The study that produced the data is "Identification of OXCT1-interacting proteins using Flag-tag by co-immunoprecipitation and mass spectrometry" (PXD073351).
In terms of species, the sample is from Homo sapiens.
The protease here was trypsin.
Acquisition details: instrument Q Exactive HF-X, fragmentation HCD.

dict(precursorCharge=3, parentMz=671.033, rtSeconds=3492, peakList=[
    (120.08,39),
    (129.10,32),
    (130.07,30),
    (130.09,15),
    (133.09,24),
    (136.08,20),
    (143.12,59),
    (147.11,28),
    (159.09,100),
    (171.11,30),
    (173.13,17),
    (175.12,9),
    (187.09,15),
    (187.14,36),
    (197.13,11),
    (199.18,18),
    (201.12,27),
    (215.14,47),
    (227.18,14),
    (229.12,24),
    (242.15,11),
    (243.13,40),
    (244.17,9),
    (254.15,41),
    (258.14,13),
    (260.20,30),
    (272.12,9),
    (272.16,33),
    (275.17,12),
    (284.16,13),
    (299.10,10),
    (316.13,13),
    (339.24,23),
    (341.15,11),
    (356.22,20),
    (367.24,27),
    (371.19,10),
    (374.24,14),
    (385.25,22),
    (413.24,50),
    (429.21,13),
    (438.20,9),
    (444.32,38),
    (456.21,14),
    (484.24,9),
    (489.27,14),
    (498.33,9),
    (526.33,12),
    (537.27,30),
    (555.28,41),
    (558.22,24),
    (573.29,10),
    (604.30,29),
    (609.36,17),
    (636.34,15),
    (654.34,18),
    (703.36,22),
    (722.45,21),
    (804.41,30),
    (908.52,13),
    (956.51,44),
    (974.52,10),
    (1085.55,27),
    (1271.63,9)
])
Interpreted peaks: no assignments
Leading candidate: unknown